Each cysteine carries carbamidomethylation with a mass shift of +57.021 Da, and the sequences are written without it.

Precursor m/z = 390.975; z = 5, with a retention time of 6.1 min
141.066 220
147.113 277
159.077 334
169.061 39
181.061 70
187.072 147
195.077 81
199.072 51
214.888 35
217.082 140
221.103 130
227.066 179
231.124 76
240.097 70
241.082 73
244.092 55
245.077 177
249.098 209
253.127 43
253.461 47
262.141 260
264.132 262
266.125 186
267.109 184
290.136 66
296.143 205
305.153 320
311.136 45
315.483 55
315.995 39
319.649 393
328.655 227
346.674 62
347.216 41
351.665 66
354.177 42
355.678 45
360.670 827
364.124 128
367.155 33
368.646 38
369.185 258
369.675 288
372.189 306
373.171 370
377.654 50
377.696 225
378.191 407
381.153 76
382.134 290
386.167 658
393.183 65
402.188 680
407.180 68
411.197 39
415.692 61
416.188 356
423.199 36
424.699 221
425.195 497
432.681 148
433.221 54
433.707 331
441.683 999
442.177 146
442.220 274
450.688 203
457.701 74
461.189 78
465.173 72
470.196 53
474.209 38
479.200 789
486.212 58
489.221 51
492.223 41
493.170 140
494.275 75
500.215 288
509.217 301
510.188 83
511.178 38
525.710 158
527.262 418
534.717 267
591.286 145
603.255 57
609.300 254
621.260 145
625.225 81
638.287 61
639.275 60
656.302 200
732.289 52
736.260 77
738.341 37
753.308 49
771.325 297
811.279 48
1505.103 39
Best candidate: VKHEDQ(+0.98)QQGEDEHQDK
Confidence: favoured
Other candidates: VKHEDQQ(+0.98)QGEDEHQDK - outside chance; VKHEDQQQ(+0.98)GEDEHQDK - outside chance
Protein: Beta-casein (CSN2, P05814)
Residues: 39-54
Taxon: Homo sapiens
Peak labels under the best match: y7-18(2+) (441.683), b6-18(2+) (360.670), y8(2+) (479.200), y6(2+) (386.167), b7-17(2+) (425.195), y4 (527.262), y5-18(2+) (319.649), y3-17 (373.171), internal GE-28 (159.077), b7(2+) (433.707), b5(2+) (305.153), y3-18 (372.189), y6 (771.325), internal HED (382.134), b6(2+) (369.675), y1 (147.113), y9-17(2+) (534.717), y4(2+) (264.132), y2 (262.141), b5 (609.300), y5(2+) (328.655), b7-18(2+) (424.699), internal HE-18 (249.098), y7(2+) (450.688), y5 (656.302), internal HQ (266.125), internal HE (267.109), internal ED-18 (227.066), internal ED (245.077), internal GE (187.072), y7-17(2+) (442.177), b5-18 (591.286), internal ED-28 (217.082), internal HED-18 (364.124), internal HQD (381.153), b4 (494.275), y5-18 (638.287), y5-17 (639.275), internal QD (244.092), y8-18(2+) (470.196), b8-17(2+) (489.221), y6-17(2+) (377.654), y6-18 (753.308), b3-18 (347.216), internal GE-18 (169.061), internal HEDQ(+0.98) (511.178), b6 (738.341)

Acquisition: The sample originates from Homo sapiens. Recorded for this sample: material: breast milk. The peptides result from digestion with trypsin. MS/MS fragmentation: HCD.